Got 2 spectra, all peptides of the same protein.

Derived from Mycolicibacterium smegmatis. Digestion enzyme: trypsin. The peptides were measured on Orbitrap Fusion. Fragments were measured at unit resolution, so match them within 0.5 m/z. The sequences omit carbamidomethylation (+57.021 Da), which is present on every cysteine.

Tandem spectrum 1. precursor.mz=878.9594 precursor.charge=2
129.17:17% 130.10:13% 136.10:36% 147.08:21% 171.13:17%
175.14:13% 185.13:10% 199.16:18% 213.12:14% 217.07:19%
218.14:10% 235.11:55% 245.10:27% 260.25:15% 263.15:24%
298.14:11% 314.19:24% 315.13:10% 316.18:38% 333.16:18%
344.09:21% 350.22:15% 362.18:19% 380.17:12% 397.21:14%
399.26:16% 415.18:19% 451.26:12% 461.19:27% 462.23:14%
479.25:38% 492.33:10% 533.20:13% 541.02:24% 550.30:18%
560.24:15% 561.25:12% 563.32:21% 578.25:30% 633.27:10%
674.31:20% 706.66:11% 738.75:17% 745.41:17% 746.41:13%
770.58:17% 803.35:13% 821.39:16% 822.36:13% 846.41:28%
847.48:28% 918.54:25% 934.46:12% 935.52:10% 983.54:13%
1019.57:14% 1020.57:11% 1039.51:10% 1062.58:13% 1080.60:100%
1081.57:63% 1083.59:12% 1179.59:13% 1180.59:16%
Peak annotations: 129.17: y1-18, 136.10: imm Y, 147.08: y1, 235.11: a2, 245.10: b2-18, 260.25: y2, 263.15: b2, 350.22: b3, 451.26: a4, 461.19: b4-18, 479.25: b4, 492.33: y9^2+, 550.30: a5, 560.24: b5-18, 578.25: b5, 674.31: y6, 745.41: y7, 846.41: y8, 983.54: y9, 1080.60: y10, 1081.57: y10 isotope, 1083.59: b10, 1179.59: y11
Candidate: VYSEVVPHTAGVEEIK
Reliability: firm

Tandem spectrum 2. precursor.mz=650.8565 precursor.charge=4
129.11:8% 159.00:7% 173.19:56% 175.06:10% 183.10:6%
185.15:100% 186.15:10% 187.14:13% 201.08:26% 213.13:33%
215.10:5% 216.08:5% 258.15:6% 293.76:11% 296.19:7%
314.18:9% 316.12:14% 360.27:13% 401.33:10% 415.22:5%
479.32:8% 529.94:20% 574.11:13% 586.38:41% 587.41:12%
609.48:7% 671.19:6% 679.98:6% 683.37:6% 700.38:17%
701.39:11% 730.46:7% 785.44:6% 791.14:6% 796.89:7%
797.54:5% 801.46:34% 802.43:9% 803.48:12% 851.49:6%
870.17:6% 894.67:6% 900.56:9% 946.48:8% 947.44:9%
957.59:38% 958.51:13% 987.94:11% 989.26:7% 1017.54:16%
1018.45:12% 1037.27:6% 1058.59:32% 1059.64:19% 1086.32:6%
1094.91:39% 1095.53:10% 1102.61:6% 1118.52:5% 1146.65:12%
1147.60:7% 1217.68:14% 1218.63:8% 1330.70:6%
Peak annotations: 175.06: y1, 185.15: a2, 213.13: b2, 293.76: y5^2+, 296.19: b3-18, 314.18: b3, 360.27: y3, 401.33: y7^2+, 479.32: y9^2+, 529.94: y10^2+, 586.38: y5, 587.41: y5 isotope, 609.48: b6-18, 679.98: b12^2+, 683.37: y6-17, 700.38: y6, 785.44: a8, 796.89: y22^3+, 801.46: y7, 802.43: y7 isotope, 894.67: y16^2+, 900.56: y8, 957.59: y9, 958.51: y9 isotope, 987.94: y18^2+, 1037.27: y19^2+, 1058.59: y10, 1059.64: y10 isotope, 1094.91: y20^2+
Candidate: LVTVDVADRFLEALTGVTNPEGKR
Reliability: firm

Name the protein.
GMP synthase [glutamine-hydrolyzing] (guaA, A0QSV0).

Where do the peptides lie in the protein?
VYSEVVPHTAGVEEIK (31-46), LVTVDVADRFLEALTGVTNPEGKR (275-298).

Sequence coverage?
Sequence coverage: 40/520 residues, 8%.